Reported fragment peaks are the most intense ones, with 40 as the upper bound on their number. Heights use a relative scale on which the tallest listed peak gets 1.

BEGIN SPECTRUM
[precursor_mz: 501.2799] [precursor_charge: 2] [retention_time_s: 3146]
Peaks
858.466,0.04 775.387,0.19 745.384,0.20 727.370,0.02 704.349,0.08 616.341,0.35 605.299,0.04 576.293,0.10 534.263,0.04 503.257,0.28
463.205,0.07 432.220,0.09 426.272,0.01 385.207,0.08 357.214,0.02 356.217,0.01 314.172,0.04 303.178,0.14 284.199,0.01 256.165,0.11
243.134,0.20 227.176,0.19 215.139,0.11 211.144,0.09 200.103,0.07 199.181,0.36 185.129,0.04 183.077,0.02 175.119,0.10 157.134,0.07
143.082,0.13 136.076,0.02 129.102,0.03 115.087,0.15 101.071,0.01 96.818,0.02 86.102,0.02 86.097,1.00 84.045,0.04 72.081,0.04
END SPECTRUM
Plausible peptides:
1. LLAQIC[Carbamidomethyl]QR | 95%
Formula: C42H76N14O12S
Precursor mass error: -3.5 ppm
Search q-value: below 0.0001
Protein: Exoribonuclease 2 (rnb, Q8X7D6)
Precursor neutral mass: 1000.545 Da
Interpreted peaks: 86.10 (L/I immonium); 199.18 (a2); 227.18 (b2); 775.39 (y6); 303.18 (y2); 576.29 (y4); 175.12 (y1); 704.35 (y5); 157.13 (internal-LA-CO); 463.21 (y3); 200.10 (internal-AQ); 185.13 (internal-LA); 84.05 (Q-NH3 immonium); 101.07 (Q immonium); 426.27 (b4)
Likely co-fragmented peptide: AALELAEQR (2+), giving 143.08 (b2); 256.17 (b3); 385.21 (b4); 432.22 (y3); 503.26 (y4); 616.34 (y5); 745.38 (y6); 858.47 (y7)

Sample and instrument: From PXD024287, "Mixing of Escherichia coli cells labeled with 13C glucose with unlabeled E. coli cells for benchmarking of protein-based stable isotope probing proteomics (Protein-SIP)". The biological material was derived from Escherichia coli. Cleavage enzyme: trypsin. How were the spectra acquired? On Q Exactive Plus, using HCD.